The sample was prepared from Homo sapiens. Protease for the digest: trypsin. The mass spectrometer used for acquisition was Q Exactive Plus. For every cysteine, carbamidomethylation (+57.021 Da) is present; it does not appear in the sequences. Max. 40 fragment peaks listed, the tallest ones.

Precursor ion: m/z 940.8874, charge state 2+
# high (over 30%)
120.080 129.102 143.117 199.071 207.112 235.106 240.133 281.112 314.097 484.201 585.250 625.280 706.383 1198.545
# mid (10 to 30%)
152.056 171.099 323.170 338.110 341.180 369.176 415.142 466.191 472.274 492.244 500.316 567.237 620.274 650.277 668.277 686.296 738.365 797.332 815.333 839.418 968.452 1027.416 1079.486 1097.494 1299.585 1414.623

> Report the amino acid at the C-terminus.
Aspartate, symbol D.

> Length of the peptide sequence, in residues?
Length: 16 residues.

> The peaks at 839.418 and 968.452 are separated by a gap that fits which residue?
Gap of 129.034 observed, consistent with residue mass 129.043 for glutamate (E).

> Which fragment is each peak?
281.112: y2+ +FD
625.280: y5+ +KES
738.365: y6+ +L
839.418: y7+ +T
968.452: y8+ +E
1097.494: y9+ +E
1198.545: y10+ +T
1299.585: y11+ +T
1414.623: y12+ +D
338.110: b3+ +GLS(ph)
1079.486: y9-H2O+
240.133: b3-H3PO4+
369.176: b4-H3PO4+
484.201: b5-H3PO4+
585.250: b6-H3PO4+
686.296: b7-H3PO4+
815.333: b8-H3PO4+
143.117: a2+
207.112: internal SF-CO
235.106: internal SF
472.274: internal ETLK
492.244: internal KESF
120.080: immonium F

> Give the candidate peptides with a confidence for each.
GLS(ph)EDTTEETLKESFD, 99%

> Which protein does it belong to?
Nucleolin (NCL, P19338), residues 578 to 593.